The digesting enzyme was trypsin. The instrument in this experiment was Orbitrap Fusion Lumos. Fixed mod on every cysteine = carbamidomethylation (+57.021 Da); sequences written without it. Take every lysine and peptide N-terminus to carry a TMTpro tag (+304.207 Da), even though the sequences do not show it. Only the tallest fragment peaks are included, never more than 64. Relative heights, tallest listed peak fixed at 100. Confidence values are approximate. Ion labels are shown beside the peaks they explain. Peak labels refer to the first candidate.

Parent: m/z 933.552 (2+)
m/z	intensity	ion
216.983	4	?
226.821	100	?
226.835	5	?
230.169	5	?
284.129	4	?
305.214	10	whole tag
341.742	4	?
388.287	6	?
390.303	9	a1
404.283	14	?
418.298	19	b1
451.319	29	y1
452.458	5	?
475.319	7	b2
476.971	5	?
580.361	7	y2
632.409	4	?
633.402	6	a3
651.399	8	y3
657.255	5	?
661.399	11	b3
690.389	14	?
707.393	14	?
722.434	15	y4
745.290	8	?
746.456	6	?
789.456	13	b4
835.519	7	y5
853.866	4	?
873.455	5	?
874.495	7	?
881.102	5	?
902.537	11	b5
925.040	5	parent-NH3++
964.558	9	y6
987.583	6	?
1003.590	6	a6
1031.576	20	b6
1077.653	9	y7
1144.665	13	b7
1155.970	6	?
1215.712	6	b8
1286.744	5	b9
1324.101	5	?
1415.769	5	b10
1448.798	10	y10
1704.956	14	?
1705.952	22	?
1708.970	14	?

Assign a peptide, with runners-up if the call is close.
1. IGWQLELAAEK: 0.99

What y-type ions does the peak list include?
y1, y2, y3, y4, y5, y6, y7 and y10.

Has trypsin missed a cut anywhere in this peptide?
No missed sites.

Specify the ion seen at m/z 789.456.
The ion observed at m/z 789.456 is b4. It represents the first 4 residues (IGWQ), charge 1+.

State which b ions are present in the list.
b1, b2, b3, b4, b5, b6, b7, b8, b9 and b10.